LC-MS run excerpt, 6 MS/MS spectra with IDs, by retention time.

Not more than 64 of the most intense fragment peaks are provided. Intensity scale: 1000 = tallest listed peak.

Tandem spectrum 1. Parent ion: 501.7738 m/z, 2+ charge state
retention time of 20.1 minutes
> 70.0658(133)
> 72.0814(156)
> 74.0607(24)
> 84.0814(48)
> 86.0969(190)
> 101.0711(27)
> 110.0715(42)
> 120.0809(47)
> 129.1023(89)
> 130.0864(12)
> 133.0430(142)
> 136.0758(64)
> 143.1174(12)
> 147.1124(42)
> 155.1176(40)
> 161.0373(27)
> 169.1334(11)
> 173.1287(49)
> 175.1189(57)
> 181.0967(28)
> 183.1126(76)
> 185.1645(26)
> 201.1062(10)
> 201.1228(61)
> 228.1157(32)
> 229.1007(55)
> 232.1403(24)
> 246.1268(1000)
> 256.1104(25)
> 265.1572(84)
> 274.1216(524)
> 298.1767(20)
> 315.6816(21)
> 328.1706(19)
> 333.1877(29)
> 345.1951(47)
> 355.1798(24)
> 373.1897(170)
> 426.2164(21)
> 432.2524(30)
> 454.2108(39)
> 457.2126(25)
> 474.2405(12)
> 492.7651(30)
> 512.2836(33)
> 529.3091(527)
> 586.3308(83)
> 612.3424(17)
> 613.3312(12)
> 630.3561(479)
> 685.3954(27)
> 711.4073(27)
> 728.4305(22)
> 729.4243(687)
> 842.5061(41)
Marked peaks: 175.1189 [y1]; 232.1403 [y2]; 333.1877 [y3]; 432.2524 [y4]; 529.3091 [y5]; 265.1572 [y5^2]; 630.3561 [y6]; 315.6816 [y6^2]; 729.4243 [y7]; 842.5061 [y8]; 274.1216 [b2]; 373.1897 [b3]; 474.2405 [b4]; 512.2836 [y5-17]; 612.3424 [y6-18]; 613.3312 [y6-17]; 711.4073 [y7-18]; 256.1104 [b2-18]; 355.1798 [b3-18]; 133.0430 [a1]; 246.1268 [a2]; 345.1951 [a3]; 492.7651 [precursor-18^2]; 173.1287 [int. VT-28]; 183.1126 [int. VT-18]; 201.1228 [int. VT]; 298.1767 [int. VTP]; 70.0658 [imm P]; 72.0814 [imm V]; 74.0607 [imm T]; 86.0969 [imm L/I]
Suggested sequence: C[+57.0215]LVTPVTGR
Estimated probability: 0.99
Alternatives: none in contention
Molecular formula: C42H75N13O13S
Mass error: +0.2 ppm
Explained intensity: 85%
Bonds covered: 8 of 8
Species: Homo sapiens
Residues whose order the peaks leave open: none

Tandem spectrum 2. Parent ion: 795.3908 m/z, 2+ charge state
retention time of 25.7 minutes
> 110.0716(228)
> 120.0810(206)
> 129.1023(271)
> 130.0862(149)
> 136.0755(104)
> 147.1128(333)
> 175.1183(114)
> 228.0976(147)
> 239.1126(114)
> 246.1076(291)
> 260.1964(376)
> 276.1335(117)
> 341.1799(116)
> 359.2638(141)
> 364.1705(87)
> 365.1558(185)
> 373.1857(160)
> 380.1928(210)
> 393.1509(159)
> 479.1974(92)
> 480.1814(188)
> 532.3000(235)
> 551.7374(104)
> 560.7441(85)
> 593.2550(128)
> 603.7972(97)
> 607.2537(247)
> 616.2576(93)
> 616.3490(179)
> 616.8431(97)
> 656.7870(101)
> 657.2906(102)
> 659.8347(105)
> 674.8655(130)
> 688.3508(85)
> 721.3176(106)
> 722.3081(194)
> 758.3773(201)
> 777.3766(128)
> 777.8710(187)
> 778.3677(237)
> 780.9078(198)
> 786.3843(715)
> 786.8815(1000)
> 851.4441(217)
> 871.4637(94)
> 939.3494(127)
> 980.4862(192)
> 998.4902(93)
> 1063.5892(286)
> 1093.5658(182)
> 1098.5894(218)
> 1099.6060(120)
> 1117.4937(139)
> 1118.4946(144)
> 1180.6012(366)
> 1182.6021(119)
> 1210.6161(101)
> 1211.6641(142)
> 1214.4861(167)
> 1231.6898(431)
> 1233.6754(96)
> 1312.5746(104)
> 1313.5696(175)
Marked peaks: 147.1128 [y1]; 260.1964 [y2]; 359.2638 [y3]; 851.4441 [y7]; 980.4862 [y8]; 1093.5658 [y9]; 1180.6012 [y10]; 616.2576 [b11^2]; 129.1023 [y1-18]; 130.0862 [y1-17]; 393.1509 [b4-17]; 479.1974 [b5-18]; 480.1814 [b5-17]; 721.3176 [b7-18]; 722.3081 [b7-17]; 1214.4861 [b11-17]; 607.2537 [b11-18^2]; 1312.5746 [b12-18]; 656.7870 [b12-18^2]; 786.3843 [precursor-18^2]; 786.8815 [precursor-17^2]; 276.1335 [int. FQ]; 110.0716 [imm H]; 120.0810 [imm F]; 657.2906 [b12-18^2 M+1]
Suggested sequence: QSGHSLEGC[+57.0215]FQVIK
Estimated probability: 0.99
Alternatives: none in contention
Molecular formula: C68H108N20O22S
Mass error: +0.2 ppm
Explained intensity: 50%
Bonds covered: 7 of 13
Species: Homo sapiens
Residues whose order the peaks leave open: Q1-H4, G8-Q11

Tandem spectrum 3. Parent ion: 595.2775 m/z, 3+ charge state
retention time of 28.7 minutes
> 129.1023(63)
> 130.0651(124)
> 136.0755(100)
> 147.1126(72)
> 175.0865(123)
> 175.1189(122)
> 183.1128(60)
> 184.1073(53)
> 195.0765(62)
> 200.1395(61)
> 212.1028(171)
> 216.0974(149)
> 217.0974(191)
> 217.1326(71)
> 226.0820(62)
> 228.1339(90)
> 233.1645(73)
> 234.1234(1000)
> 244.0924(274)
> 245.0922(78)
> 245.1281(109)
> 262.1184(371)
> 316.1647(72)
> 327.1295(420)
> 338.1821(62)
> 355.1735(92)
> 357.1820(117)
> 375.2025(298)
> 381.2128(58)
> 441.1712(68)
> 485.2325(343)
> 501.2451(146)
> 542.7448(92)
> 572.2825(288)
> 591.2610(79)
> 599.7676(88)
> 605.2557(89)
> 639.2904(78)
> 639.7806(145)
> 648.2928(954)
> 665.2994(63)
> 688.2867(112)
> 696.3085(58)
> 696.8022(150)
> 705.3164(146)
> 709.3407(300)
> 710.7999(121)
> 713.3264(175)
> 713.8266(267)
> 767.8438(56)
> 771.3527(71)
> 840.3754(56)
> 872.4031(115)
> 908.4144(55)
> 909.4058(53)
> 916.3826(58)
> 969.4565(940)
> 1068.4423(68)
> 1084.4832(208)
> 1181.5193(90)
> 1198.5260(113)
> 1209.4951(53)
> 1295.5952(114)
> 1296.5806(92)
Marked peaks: 175.1189 [y1]; 338.1821 [y2]; 501.2451 [y3]; 572.2825 [y4]; 709.3407 [y5]; 355.1735 [y5^2]; 872.4031 [y6]; 969.4565 [y7]; 485.2325 [y7^2]; 1084.4832 [y8]; 542.7448 [y8^2]; 1198.5260 [y9]; 599.7676 [y9^2]; 648.2928 [y10^2]; 705.3164 [y11^2]; 262.1184 [b2]; 375.2025 [b3]; 639.2904 [y10-18^2]; 639.7806 [y10-17^2]; 696.3085 [y11-18^2]; 696.8022 [y11-17^2]; 245.0922 [b2-17]; 234.1234 [a2]; 184.1073 [int. NP-28]; 200.1395 [int. LN-28]; 212.1028 [int. NP]; 228.1339 [int. LN]; 327.1295 [int. PND]; 441.1712 [int. NPND]; 136.0755 [imm Y]
Suggested sequence: NFLNPNDPYHAYYR
Estimated probability: 0.99
Alternatives: none in contention
Molecular formula: C83H110N22O23
Mass error: -0.4 ppm
Explained intensity: 68%
Bonds covered: 12 of 13
Species: Homo sapiens
Residues whose order the peaks leave open: N1-F2

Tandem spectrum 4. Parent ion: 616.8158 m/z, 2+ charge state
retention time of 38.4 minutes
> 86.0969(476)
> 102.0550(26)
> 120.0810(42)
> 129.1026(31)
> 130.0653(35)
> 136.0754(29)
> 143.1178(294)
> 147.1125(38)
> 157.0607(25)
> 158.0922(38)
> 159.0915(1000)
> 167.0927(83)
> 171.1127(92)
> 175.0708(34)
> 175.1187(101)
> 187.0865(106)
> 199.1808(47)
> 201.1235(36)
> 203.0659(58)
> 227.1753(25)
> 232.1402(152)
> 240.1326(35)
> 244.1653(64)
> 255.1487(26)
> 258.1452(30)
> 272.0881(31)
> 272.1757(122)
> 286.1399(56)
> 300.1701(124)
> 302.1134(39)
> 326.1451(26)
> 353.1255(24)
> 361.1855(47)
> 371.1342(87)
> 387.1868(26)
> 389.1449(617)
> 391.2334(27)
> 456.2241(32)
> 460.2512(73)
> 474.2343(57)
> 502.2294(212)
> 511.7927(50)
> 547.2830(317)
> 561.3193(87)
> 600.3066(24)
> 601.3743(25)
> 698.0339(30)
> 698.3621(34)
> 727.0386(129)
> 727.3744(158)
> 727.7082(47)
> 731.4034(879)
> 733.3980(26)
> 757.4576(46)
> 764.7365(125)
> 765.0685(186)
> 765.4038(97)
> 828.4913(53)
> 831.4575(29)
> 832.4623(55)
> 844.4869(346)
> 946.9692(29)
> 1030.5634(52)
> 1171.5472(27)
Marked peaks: 175.1187 [y1]; 232.1402 [y2]; 361.1855 [y3]; 460.2512 [y4]; 547.2830 [y5]; 731.4034 [y7]; 844.4869 [y8]; 1030.5634 [y9]; 203.0659 [b2]; 389.1449 [b3]; 502.2294 [b4]; 158.0922 [y1-17]; 600.3066 [y6-18]; 371.1342 [b3-18]; 175.0708 [a2]; 474.2343 [a4]; 199.1808 [int. LI-28]; 227.1753 [int. LI]; 240.1326 [int. ASV-18]; 258.1452 [int. ASV]; 272.1757 [int. WL-28]; 286.1399 [int. VEG]; 300.1701 [int. WL]; 302.1134 [int. DW]; 387.1868 [int. ASVE]; 86.0969 [imm L/I]; 102.0550 [imm E]; 159.0915 [imm W]
Suggested sequence: SDWLIASVEGR
Estimated probability: 0.99
Alternatives: none in contention
Molecular formula: C54H85N15O18
Mass error: -2.2 ppm
Explained intensity: 69%
Bonds covered: 8 of 10
Species: Homo sapiens
Residues whose order the peaks leave open: S1-D2, I5-A6

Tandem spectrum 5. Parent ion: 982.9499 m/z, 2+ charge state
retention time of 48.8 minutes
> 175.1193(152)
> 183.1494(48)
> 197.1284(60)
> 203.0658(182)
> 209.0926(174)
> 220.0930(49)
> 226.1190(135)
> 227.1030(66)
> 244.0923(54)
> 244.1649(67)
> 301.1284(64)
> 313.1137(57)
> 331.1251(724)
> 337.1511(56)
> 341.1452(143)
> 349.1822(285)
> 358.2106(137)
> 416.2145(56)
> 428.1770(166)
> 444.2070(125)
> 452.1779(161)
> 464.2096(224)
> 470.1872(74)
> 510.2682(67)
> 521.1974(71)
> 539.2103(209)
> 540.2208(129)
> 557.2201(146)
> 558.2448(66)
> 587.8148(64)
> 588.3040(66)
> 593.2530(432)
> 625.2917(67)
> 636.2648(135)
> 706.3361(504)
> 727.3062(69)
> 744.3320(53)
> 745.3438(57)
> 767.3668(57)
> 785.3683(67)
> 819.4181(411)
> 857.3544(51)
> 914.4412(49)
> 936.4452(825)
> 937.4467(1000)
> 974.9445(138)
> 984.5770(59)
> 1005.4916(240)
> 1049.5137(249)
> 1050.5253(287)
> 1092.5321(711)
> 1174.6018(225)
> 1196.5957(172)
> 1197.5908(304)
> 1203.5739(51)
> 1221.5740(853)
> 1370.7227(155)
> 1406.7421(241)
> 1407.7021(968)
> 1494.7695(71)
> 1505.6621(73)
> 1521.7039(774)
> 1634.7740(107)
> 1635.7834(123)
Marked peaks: 175.1193 [y1]; 349.1822 [y3]; 464.2096 [y4]; 593.2530 [y5]; 706.3361 [y6]; 819.4181 [y7]; 1005.4916 [y8]; 1092.5321 [y9]; 1221.5740 [y10]; 1521.7039 [y12]; 1634.7740 [y13]; 203.0658 [b2]; 331.1251 [b3]; 444.2070 [b4]; 558.2448 [b5]; 744.3320 [b6]; 1203.5739 [y10-18]; 313.1137 [b3-18]; 727.3062 [b6-17]; 416.2145 [a4]; 244.0923 [int. DQ]; 301.1284 [int. NW]; 1635.7834 [y13 M+1]
Suggested sequence: SDQINWESWLLEDSSR
Estimated probability: 0.99
Alternatives: none in contention
Molecular formula: C85H125N23O31
Mass error: -3.0 ppm
Explained intensity: 46%
Bonds covered: 13 of 15
Species: Homo sapiens
Residues whose order the peaks leave open: S1-D2

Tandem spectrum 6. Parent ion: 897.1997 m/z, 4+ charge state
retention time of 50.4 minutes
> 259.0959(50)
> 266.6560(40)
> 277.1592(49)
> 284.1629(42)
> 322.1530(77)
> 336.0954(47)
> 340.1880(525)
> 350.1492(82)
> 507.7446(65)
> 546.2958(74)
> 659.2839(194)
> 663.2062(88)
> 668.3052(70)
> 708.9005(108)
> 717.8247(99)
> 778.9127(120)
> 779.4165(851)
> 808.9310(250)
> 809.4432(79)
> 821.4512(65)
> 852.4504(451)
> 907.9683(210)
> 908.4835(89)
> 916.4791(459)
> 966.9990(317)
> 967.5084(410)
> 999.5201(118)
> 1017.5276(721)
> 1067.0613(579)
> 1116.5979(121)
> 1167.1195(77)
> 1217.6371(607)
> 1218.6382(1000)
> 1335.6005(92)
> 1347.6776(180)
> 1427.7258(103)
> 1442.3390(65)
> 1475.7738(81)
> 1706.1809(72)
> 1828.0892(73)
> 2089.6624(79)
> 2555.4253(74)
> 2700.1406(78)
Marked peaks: 708.9005 [y13^2]; 808.9310 [y15^2]; 852.4504 [y16^2]; 916.4791 [y17^2]; 966.9990 [y18^2]; 1017.5276 [y19^2]; 1067.0613 [y20^2]; 1116.5979 [y21^2]; 1167.1195 [y22^2]; 1217.6371 [y23^2]; 350.1492 [b2]; 907.9683 [y17-17^2]; 1335.6005 [b11-18]; 322.1530 [a2]; 967.5084 [y18^2 M+1]
Suggested sequence: YWSQQIEESTTVVTTQSAEVGAAETTLTELRR isolated at M+1
Estimated probability: 0.90
Alternatives: none in contention
Molecular formula: C153H246N42O57
Explained intensity: 51%
Bonds covered: 11 of 31
Species: Homo sapiens
Residues whose order the peaks leave open: Y1-W2, S3-S9, A18-E19, V20-R32

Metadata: The sample was taken from Homo sapiens. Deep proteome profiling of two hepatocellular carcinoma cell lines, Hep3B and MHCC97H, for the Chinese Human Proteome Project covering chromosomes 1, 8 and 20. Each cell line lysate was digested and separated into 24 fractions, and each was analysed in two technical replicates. Conditions of this sample: run type: fraction series; strain: Hep3B; material: cells; health: hepatocellular carcinoma; method: Q Exactive, data-dependent LC-MS/MS; fraction: fraction 6. These are HCD spectra.